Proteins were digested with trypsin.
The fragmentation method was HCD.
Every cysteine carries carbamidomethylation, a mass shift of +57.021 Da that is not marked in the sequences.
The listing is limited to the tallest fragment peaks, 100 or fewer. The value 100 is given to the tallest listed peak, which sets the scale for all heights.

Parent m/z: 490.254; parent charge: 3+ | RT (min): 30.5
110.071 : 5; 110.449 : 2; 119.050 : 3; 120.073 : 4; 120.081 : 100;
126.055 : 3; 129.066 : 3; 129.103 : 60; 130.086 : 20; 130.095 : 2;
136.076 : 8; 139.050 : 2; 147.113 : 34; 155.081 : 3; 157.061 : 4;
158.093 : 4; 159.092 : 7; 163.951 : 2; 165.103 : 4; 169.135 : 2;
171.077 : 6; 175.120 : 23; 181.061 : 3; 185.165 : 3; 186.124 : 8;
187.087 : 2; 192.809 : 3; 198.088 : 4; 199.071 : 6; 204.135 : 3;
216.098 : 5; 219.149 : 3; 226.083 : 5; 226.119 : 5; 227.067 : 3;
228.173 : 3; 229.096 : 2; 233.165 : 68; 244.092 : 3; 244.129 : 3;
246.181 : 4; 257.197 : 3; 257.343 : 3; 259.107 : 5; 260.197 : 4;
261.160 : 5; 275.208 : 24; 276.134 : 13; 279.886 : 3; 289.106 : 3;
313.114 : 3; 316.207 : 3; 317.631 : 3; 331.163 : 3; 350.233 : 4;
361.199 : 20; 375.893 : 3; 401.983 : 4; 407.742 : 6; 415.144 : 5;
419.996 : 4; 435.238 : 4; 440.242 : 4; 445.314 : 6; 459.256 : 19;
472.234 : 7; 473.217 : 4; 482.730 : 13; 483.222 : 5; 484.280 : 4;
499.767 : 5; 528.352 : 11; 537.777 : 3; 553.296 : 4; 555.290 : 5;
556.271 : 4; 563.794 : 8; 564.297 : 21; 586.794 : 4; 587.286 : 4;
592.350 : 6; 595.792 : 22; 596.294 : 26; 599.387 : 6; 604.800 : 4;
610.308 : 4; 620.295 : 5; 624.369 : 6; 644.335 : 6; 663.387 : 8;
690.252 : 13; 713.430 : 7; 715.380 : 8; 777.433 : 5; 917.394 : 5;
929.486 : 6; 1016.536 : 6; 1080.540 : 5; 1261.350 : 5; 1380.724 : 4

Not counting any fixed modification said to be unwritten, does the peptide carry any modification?
Yes (oxidation on M9).

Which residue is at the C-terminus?
K, that is, lysine.

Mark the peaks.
{"147.113": "y1 +K", "275.208": "y2 +K", "445.314": "y4 +LG", "592.350": "y5 +M(ox)", "663.387": "y6 +A", "777.433": "y7 +N", "1080.540": "y10 +SDT", "604.800": "y11 2+ +Q", "261.160": "b2 +LF", "129.103": "y1-H2O", "130.086": "y1-NH3", "257.197": "y2-H2O", "528.352": "y5-CH4SO", "599.387": "y6-CH4SO", "713.430": "y7-CH4SO", "1016.536": "y10-CH4SO", "595.792": "y11-H2O 2+", "596.294": "y11-NH3 2+", "233.165": "a2", "120.081": "imm F"}

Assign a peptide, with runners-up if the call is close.
LFQSDTNAM(ox)LGKK, confident, 99%

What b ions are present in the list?
b2.

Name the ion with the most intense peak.
m/z 120.081, ion imm F, the immonium ion of phenylalanine.

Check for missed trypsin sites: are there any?
The missed-cleavage count is 1, with no cut after K12.

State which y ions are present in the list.
y1, y2, y4, y5, y6, y7, y10 and y11.